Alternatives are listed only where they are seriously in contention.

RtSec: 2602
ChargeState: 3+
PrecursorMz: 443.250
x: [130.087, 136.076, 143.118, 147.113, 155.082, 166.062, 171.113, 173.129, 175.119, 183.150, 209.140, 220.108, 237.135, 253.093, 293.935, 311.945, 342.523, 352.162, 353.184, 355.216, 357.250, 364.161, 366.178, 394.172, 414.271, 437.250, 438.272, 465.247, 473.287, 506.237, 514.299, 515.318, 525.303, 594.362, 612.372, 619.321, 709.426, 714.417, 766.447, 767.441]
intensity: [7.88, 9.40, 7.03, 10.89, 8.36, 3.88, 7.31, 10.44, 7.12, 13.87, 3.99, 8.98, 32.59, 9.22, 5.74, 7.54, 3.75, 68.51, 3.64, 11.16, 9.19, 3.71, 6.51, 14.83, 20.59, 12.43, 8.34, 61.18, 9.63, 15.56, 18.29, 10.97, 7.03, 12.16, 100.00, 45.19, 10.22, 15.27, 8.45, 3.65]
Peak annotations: y6 (612.372), b3 (352.162), b4 (465.247), b6 (619.321), b2 (237.135), y4 (414.271), parent-H2O^3 (437.250), y6-H2O (594.362), y7^2 (355.216), y5 (515.318), y1 (147.113), y7 (709.426), int HD (253.093), y3 (357.250), y8 (766.447), int PG (155.082), y1-NH3 (130.087), int HDI (366.178), a2 (209.140), int GPPT (353.184)
Suggested sequence: VHDIPGPPTGPIK, 0.99
Elemental formula: C61H98N16O17 | Share of listed intensity explained: 71% | Cleavages seen: 10 of 12 | Specificity: one end was not made by the enzyme | Order not fixed by the main ion series: V1-H2, P11-I12

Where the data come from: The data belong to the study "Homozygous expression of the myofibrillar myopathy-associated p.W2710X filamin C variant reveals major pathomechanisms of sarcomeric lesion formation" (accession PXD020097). Organism: Mus musculus. Digestion: trypsin. Source instrument: Q Exactive.